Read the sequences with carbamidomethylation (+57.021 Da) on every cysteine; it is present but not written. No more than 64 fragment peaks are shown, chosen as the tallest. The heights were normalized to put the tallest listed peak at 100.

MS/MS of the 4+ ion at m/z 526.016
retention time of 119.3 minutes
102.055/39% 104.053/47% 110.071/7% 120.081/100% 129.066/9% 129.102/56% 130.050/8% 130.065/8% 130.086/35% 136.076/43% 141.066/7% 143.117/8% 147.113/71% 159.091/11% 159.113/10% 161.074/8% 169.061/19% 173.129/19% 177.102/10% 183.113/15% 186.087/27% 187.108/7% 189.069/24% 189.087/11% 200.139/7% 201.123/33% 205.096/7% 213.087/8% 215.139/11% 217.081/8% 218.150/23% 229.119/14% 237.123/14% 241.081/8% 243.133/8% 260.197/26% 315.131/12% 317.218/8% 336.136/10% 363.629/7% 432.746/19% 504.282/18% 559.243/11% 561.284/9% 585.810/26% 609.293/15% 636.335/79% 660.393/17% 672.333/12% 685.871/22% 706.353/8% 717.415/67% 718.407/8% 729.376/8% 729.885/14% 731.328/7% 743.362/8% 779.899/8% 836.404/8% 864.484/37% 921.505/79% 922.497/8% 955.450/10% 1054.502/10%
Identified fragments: 636.335: y10(2+) | 147.113: y1 | 129.102: y1-H2O | 136.076: imm. Y | 102.055: imm. E | 130.086: y1-NH3 | 201.123: y2-NH3 | 186.087: b2 | 585.810: y9(2+) | 218.150: y2 | 685.871: y11(2+) | 169.061: b2-NH3 | 504.282: y8(2+) | 315.131: b3 | 159.113: y3(2+) | 317.218: y3 | 731.328: b7 | 200.139: y2-H2O
Candidate: GQEVETSVTYYRLEEVAK - 0.99
Chemical formula: C92H145N23O33 | Monoisotopic mass: 2100.0375 Da | Organism: Homo sapiens

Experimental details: Sample source (organism): Homo sapiens. Experimental condition: material: colorectal tissue, microdissected cells (FFPE); clinical group: adenoma. enzyme=trypsin. Fragmented using HCD.